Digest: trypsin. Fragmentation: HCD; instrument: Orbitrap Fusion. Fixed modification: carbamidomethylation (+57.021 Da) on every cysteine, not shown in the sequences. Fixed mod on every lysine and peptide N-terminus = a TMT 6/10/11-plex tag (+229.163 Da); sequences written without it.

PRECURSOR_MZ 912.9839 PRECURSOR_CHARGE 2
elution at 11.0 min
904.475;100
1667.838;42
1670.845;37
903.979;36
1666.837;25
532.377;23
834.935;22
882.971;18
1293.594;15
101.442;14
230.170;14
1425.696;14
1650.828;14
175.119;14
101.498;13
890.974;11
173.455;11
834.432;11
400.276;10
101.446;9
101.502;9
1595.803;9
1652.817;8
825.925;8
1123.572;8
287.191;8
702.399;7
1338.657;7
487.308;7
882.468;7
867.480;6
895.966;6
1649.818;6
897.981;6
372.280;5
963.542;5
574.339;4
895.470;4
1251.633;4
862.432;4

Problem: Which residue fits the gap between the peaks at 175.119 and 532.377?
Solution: Gap of 357.258 observed, consistent with residue mass 357.258 for lysine (K) with a TMT 6/10/11-plex tag.

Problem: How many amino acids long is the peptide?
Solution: Number of residues: 12.

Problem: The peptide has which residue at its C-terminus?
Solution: Residue: arginine (R).

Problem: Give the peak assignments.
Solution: 175.119 = y1; 532.377 = y2; 963.542 = y6; 1123.572 = y7; 1251.633 = y8; 1338.657 = y9; 1425.696 = y10; 287.191 = b1; 400.276 = b2; 487.308 = b3; 574.339 = b4; 702.399 = b5; 862.432 = b6; 1293.594 = b10; 825.925 = b11^2; 372.280 = a2; 834.432 = a6; 903.979 = parent-18^2; 904.475 = parent-17^2; 230.170 = whole tag

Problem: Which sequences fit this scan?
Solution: GLSSQCSNTEKR
Confidence: secure, 99%
Competing matches: n/a

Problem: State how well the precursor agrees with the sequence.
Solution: The deviation from the calculated m/z of 912.9855 is -1.8 ppm.

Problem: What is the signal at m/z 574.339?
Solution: The peak at m/z 574.339 is assigned to b4, which represents the first 4 residues (GLSS), charge 1+.